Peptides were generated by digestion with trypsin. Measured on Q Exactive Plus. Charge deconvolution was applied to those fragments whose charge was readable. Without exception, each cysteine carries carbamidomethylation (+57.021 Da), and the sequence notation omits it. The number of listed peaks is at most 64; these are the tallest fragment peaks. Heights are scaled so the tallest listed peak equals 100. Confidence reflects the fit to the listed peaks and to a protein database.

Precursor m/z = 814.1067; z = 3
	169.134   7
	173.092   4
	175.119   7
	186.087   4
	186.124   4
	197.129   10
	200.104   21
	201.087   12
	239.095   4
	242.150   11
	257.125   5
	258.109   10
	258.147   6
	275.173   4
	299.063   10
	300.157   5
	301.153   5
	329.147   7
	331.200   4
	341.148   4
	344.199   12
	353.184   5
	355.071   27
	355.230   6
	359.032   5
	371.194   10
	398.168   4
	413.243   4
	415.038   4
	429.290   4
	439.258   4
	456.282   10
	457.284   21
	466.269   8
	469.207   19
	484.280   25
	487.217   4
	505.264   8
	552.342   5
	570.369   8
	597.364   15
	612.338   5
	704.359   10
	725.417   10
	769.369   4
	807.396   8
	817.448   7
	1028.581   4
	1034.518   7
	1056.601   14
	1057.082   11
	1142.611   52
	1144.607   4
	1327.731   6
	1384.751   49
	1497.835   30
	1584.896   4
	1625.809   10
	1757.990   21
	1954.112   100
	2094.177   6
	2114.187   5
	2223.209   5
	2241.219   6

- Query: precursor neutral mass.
  It is 2439.298 Da, since (m/z − 1.00728) × 3 gives that value.

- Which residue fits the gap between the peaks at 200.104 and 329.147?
  Here the gap is 129.043, a match for glutamate (E) with its residue mass of 129.043.

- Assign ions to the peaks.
  y2: 275.17
y4: 505.26
y6: 704.36
y7: 817.45
y10: 1142.61
y12: 1327.73
y13: 1384.75
y14: 1497.84
y16: 1757.99
y18: 1954.11
y20^2: 1056.60
y21: 2241.22
b3: 200.10
b4: 329.15
b6: 487.22
y2-NH3: 258.15
y20-H2O: 2094.18
y21-H2O: 2223.21
b6-H2O: 469.21
a4: 301.15
internal PV-CO: 169.13
internal AE-CO: 173.09
internal GK: 186.12
internal PV: 197.13
internal AE: 201.09
internal EQ: 258.11
internal PVF: 344.20
internal EVLA: 413.24
internal PEVL: 439.26
internal PVFL: 457.28
internal PVFLI: 570.37

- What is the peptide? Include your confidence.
  AGAEGTPVFLIGGKPEVLAQTEQK
Estimated confidence: firm, 99%

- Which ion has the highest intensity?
  That peak, m/z 1954.112, is y18: the last 18 residues (PVFLIGGKPEVLAQTEQK), charge 1+.

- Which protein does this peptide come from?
  UDP-N-acetyl-D-mannosaminuronic acid transferase (rffM, A0AAW6S9B0), residues 104 to 127 (not unique: other genes encoding it, 1).

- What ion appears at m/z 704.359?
  The ion y6 accounts for m/z 704.359: the last 6 residues (AQTEQK), charge 1+.

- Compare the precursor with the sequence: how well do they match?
  Theory gives m/z 814.1076; the error is then -1.1 ppm.